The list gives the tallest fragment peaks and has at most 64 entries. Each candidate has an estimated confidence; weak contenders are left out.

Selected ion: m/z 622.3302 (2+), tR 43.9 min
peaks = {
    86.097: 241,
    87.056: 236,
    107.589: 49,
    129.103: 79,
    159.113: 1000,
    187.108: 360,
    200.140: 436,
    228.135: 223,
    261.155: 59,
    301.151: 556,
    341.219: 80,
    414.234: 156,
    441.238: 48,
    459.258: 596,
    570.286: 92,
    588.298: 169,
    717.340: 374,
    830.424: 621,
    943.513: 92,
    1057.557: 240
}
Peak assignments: 261.155 = y3 +GGK | 459.258 = y5 +PT | 588.298 = y6 +E | 717.340 = y7 +E | 830.424 = y8 +L | 943.513 = y9 +L | 1057.557 = y10 +N | 187.108 = b2 +SV | 301.151 = b3 +N | 414.234 = b4 +L | 129.103 = y1-H2O | 570.286 = y6-H2O | 159.113 = a2 | 200.140 = int(NL-CO) | 228.135 = int(NL) | 341.219 = int(NLL) | 86.097 = immonium L/I | 87.056 = immonium N
Possible sequences:
  SVNLLEEPTGGK: firm, 99%
Elemental formula: C53H90N14O20
Theoretical neutral mass: 1242.6456 Da
Error: +0.2 ppm
Intensity explained: 98%
From protein: Amino acid ABC transporter ATP-binding protein (NMQ05_03680, A0ACD4B802)
Order taken from the database: S1-V2, P8-T9, G10-K12

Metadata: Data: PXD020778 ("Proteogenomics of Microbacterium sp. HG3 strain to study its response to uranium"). Source species: Microbacterium sp. Recorded for this sample: strain: HG3. The peptides come from proteins digested with trypsin. The instrument was Q Exactive HF.